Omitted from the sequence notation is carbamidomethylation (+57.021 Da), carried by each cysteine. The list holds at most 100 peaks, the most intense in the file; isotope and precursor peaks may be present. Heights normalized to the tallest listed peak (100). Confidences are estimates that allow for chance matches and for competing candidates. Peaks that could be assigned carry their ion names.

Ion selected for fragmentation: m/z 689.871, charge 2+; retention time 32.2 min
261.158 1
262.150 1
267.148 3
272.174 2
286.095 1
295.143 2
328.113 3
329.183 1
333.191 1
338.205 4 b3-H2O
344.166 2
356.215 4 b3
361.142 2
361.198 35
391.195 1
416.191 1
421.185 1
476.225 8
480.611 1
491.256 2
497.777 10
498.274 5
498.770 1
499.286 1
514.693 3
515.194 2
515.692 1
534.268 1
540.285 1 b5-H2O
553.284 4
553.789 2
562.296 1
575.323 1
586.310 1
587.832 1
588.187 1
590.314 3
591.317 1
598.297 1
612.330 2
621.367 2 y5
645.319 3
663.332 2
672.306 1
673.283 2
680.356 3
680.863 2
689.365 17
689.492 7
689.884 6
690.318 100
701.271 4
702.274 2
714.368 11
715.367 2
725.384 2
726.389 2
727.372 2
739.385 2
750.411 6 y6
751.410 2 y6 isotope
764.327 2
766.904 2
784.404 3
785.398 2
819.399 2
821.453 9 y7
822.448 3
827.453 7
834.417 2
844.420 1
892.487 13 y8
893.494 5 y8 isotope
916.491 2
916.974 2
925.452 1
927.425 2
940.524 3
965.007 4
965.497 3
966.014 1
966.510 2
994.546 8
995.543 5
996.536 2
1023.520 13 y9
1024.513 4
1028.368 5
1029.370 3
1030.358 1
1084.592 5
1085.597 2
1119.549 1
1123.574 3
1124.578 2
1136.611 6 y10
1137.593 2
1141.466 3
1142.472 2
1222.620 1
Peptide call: ELLMAAEYIVAR (almost certain)
Molecular formula: C62H103N15O18S | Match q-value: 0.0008 | Precursor neutral mass: 1377.727 Da
Likely also present: M(ox)MGHDLPDDLYGAVVEPLGHVSAASR [z=4] - 262.15: y2, 491.26: y5, 588.19: b5, 701.27: b6, 784.40: y8, 1123.57: y11, 1141.47: b10

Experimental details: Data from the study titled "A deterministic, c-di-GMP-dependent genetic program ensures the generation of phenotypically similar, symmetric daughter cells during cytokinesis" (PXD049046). The sample comes from Myxococcus xanthus. Experimental condition: material: cells; treatment: biotin 100 µM and cephalexin 35 µg/ml; time: 4 h; medium: 1% CTT liquid medium; extract: streptavidin enrichment of biotinylated proteins, on-bead tryptic digest. The proteins had been digested by trypsin. Measured on Orbitrap Exploris 480 (HCD).